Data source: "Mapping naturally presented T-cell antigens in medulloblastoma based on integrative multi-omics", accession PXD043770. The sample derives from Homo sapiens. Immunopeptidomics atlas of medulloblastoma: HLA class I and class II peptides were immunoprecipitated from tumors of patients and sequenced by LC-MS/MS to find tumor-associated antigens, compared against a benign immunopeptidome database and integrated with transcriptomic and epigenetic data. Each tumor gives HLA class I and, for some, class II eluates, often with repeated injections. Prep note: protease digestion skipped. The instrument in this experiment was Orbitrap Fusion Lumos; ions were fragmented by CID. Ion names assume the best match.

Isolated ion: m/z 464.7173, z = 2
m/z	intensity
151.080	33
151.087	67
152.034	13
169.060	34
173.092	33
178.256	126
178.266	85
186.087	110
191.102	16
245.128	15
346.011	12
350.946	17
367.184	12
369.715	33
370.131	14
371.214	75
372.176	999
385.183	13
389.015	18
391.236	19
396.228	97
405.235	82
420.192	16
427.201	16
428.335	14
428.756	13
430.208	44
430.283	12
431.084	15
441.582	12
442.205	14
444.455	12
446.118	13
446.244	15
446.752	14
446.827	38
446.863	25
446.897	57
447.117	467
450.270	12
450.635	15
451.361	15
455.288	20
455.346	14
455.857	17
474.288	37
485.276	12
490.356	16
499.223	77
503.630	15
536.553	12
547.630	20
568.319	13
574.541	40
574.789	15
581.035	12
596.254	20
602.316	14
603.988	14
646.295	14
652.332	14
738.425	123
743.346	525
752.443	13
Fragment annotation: {"y8++": 372.176, "y8": 743.346, "b2": 186.087, "y6": 499.223, "b4": 430.208, "b2-NH3": 169.060, "b9++": 420.192, "int PF": 245.128, "y5": 442.205, "y7": 646.295, "y4": 385.183}
Likeliest peptide: ANPFGGASHA
How sure: 99%
Modifications: none; Precursor error: +0.2 ppm; Protein: Small ribosomal subunit protein uS12 (RPS23, P62266); Residues whose order the peaks leave open: A1-N2, A7-H9